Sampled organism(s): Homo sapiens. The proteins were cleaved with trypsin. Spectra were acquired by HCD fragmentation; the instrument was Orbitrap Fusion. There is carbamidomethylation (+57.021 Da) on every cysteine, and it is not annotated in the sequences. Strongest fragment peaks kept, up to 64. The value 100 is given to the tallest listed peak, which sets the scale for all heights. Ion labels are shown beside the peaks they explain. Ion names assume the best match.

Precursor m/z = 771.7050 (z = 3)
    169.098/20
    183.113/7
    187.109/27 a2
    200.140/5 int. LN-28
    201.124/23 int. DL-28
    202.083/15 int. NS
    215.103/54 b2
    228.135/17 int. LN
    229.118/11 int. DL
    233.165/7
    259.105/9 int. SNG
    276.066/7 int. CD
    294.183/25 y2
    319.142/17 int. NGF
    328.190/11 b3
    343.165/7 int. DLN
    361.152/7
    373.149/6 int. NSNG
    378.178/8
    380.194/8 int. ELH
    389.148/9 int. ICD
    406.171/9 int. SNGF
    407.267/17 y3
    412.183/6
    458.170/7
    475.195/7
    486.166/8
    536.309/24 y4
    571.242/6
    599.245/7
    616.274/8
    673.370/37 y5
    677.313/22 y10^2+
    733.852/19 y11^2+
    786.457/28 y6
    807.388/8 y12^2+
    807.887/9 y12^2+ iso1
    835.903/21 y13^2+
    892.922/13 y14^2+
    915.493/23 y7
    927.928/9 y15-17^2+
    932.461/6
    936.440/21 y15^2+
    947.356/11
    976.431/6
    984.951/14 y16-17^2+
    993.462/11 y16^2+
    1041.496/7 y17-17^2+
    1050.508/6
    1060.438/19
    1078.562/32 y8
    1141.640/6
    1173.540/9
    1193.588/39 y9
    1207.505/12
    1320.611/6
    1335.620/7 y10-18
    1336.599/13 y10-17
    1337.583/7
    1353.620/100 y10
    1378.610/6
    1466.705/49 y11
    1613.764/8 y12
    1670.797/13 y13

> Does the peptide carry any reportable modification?
None.

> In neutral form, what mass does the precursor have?
A neutral mass of 2312.093 Da follows from (m/z − 1.00728) × 3.

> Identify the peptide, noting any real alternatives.
VDLNSNGFICDYELHELFK [99%]

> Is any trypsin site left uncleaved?
No missed cleavages.

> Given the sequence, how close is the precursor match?
Using the theoretical m/z of 771.7001, one obtains an error of +6.4 ppm.